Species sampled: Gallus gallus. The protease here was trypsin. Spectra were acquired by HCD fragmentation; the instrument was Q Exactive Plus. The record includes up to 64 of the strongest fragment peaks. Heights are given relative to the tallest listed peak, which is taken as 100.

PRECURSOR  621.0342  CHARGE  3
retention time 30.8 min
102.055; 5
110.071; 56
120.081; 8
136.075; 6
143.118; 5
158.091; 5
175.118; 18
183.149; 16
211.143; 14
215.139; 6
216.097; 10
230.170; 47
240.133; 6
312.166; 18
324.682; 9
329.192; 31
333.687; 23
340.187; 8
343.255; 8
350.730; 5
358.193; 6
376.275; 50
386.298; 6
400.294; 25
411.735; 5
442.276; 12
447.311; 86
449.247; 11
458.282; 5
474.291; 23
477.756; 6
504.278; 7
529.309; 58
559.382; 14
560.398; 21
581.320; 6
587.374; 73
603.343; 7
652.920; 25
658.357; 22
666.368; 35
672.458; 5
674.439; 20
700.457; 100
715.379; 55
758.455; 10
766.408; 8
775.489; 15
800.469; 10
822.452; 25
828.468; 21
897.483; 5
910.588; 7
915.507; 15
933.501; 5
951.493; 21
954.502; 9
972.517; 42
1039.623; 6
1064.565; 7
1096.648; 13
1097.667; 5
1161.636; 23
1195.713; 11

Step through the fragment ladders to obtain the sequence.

Neutral precursor mass: 1860.081 Da, from m/z 621.0342 at charge 3+.

y ladder, read from the C-terminal end, beginning with water plus a proton (19.018):
y1 175.118: +156.100 = R
y3 329.192: +154.074 = a gap that fits G + P (order open)
y4 442.276: +113.084 = L/I
y5 529.309: +87.033 = S
y6 666.368: +137.059 = H
y ion 822.452: +156.084 = a gap that fits R, or G + V (order open)
y ion 951.493: +129.041 = E
y ion 1064.565: +113.072 = L/I
y ion 1161.636: +97.071 = P
What is left from the last y ion to MH+: 699.45 = an open gap

We read the b series from the N-terminus, starting from a proton (1.007):
b2 474.291: +473.284 = a gap that fits F + P, or L/I + M, after taking off the terminal +229.16 (order open)
b3 587.374: +113.083 = L/I
b4 700.457: +113.083 = L/I
b6 910.588: +210.131 = a gap that fits L/I + P (order open)
b7 1039.623: +129.035 = E
b8 1096.648: +57.025 = G
b9 1195.713: +99.065 = V

These steps get as far as <473.284>LLPLEGVHSL<154.074>R, leaving the gaps open. Each L may be isoleucine.

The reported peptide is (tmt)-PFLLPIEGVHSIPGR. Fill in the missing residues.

Gap 473.284 -> (tmt)-PF (473.284)
Gap 154.074 -> PG (154.074)
Calculated mass 1860.082 Da; observed 1860.081 Da.

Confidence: 0.99
Identified fragments: Imm-E (102.055) | Imm-H (110.071) | Imm-F (120.081) | y1-NH3+ (158.091) | y1+ (175.118) | internal LP-CO (183.149) | internal LP (211.143) | tag ion (230.170) | y3-NH3+ (312.166) | y6-H2O++ (324.682) | y3+ (329.192) | y6++ (333.687) | internal PIE (340.187) | y8++ (411.735) | y4+ (442.276) | b2+ (474.291) | y5+ (529.309) | a3+ (559.382) | y11++ (581.320) | b3+ (587.374) | y6+ (666.368) | a4+ (672.458) | b4+ (700.457) | y8+ (822.452) | b6+ (910.588) | y9-H2O+ (933.501) | y9+ (951.493) | b7+ (1039.623) | y10+ (1064.565) | b8+ (1096.648) | y11+ (1161.636) | b9+ (1195.713)